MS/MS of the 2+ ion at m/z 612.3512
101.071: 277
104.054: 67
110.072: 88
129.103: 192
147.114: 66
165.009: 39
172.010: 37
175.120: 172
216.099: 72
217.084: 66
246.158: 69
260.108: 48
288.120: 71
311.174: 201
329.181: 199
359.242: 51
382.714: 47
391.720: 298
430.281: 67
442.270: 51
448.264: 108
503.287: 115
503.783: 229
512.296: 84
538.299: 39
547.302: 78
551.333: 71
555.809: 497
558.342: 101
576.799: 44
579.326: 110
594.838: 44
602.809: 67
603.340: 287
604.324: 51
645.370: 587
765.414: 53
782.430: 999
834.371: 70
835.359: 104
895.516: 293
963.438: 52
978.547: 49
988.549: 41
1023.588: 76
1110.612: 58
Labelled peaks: 175.120 [y(1)] | 246.158 [y(2)] | 359.242 [y(3)] | 430.281 [y(4)] | 558.342 [y(5)] | 645.370 [y(6)] | 782.430 [y(7)] | 391.720 [y(7)(2+)] | 895.516 [y(8)] | 448.264 [y(8)(2+)] | 1023.588 [y(9)] | 512.296 [y(9)(2+)] | 1110.612 [y(10)] | 555.809 [y(10)(2+)] | 329.181 [b(3)] | 442.270 [b(4)] | 579.326 [b(5)] | 978.547 [b(9)] | 765.414 [y(7)-NH3] | 382.714 [y(7)-H2O(2+)] | 503.287 [y(9)-H2O(2+)] | 503.783 [y(9)-NH3(2+)] | 547.302 [y(10)-NH3(2+)] | 311.174 [b(3)-H2O] | 551.333 [a(5)] | 603.340 [precursor-H2O(2+)] | 216.099 [SQ internal] | 101.071 [Q immonium] | 110.072 [H immonium]
First choice: ISQIHSQAIAR
Reliability: confident
PTMs: none
Explained intensity: 83%
Organism: Acididesulfobacillus acetoxydans
Observed mass: 1222.688 Da
Residues the ladder does not order: none

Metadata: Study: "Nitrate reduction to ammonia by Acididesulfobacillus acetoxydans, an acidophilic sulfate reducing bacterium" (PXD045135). Taxon: Acididesulfobacillus acetoxydans. Experimental condition: strain: DSM 29876; material: cells; medium: anoxic basal medium with glycerol and yeast extract; time: mid-exponential phase; treatment: nitrate as electron acceptor (20 mM nitrate). The digest was prepared with trypsin. Spectra were acquired by HCD fragmentation; the instrument was Orbitrap Exploris 480.